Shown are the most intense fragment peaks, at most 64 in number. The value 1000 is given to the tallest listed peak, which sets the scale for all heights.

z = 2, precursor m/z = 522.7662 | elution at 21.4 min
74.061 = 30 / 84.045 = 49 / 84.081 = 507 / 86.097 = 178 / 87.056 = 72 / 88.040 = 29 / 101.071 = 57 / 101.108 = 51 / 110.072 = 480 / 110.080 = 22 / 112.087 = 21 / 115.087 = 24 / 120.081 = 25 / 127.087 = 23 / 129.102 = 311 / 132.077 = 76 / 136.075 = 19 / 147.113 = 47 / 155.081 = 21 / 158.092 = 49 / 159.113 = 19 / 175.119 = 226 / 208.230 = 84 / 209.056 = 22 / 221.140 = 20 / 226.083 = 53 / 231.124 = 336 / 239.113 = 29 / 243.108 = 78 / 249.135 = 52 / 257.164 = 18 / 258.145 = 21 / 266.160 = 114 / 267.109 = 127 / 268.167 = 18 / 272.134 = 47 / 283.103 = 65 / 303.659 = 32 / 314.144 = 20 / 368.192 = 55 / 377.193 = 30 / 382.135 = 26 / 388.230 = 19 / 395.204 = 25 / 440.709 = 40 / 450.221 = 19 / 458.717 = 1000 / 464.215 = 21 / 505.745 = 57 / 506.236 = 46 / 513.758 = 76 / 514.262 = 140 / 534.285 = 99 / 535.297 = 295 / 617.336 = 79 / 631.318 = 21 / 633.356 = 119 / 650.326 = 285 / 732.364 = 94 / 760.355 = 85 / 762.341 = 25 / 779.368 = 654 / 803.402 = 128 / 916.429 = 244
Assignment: KHEDFVNR - 0.99
Mods: none; Monoisotopic mass: 1043.5148 Da; Neutral mass: 1043.518 Da; Order not fixed by the main ion series: V6-N7
Fragment matches:
  175.119 y1
  388.230 y3
  535.297 y4
  650.326 y5
  779.368 y6
  916.429 y7
  458.717 y7++
  266.160 b2
  395.204 b3
  158.092 y1-NH3
  272.134 y2-NH3
  762.341 y6-NH3
  249.135 b2-NH3
  377.193 b3-H2O
  101.108 a1
  513.758 p-H2O++
  239.113 int. HE-CO
  267.109 int. HE
  382.135 int. HED
  84.045 imm(E-H2O)
  84.081 imm(K-NH3)
  87.056 imm(N)
  88.040 imm(D)
  110.072 imm(H)
  112.087 imm(R-NH3)
  120.081 imm(F)

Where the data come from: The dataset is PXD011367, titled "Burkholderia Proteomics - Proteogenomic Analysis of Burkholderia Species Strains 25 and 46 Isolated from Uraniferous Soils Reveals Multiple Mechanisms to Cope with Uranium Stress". The sample was obtained from Burkholderia sp. H5.7(2011). Experimental condition: strain: SRS-46; genome: SAMN08567954; material: cells; treatment: uranyl nitrate; dose: 1000 µM uranium; time: 1 day; medium: 4 M medium with 0.04% yeast extract. Peptides were generated by digestion with trypsin. For these measurements the instrument was Q Exactive.